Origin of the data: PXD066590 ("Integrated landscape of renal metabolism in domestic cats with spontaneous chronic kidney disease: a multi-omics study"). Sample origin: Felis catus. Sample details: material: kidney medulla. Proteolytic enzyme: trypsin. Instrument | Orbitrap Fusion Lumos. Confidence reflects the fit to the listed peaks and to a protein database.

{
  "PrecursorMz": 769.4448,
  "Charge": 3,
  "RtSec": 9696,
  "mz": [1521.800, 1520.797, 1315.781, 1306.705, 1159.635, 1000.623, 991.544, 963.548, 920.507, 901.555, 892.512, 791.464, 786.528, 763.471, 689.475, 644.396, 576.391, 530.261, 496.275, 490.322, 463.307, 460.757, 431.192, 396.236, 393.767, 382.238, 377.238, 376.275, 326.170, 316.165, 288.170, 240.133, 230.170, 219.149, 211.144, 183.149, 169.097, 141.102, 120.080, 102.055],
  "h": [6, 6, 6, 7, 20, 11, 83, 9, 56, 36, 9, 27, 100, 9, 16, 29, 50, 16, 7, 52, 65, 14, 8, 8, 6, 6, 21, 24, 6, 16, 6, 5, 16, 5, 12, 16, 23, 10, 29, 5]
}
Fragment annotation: 102.055 (imm(E)), 120.080 (imm(F)), 141.102 (int AP-CO), 169.097 (int AP), 183.149 (int LP-CO), 211.144 (int LP), 230.170 (whole tag), 240.133 (int APA), 316.165 (int PAF), 326.170 (int DPL), 376.275 (y1), 377.238 (b1), 393.767 (y5²⁺), 431.192 (int PGFE), 463.307 (y2), 490.322 (b2), 530.261 (int PAFVD), 576.391 (y3), 644.396 (b4), 689.475 (y4), 763.471 (a5), 786.528 (y5), 791.464 (b5), 892.512 (a6), 901.555 (y6), 920.507 (b6), 963.548 (a7), 991.544 (b7), 1000.623 (y7), 1159.635 (b9), 1306.705 (b10), 1315.781 (y10), 1520.797 (b12), 1521.800 (b12 M+1)
Possible identities:
1. [TMT6plex]-FLPGFEAPAFVDPLLSK[TMT6plex] (confidence 99%)
Modified residues: a TMT 6/10/11-plex tag on the N-terminus and a TMT 6/10/11-plex tag on K17
Formula: C107[13C]8H174N20[15N]2O27
Calculated mass: 2305.3128 Da
Precursor error: -0.1 ppm
Share of listed intensity explained: 95%
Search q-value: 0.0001
Source protein: 4-hydroxyphenylpyruvate dioxygenase (HPD, A0ABI7Z1G3)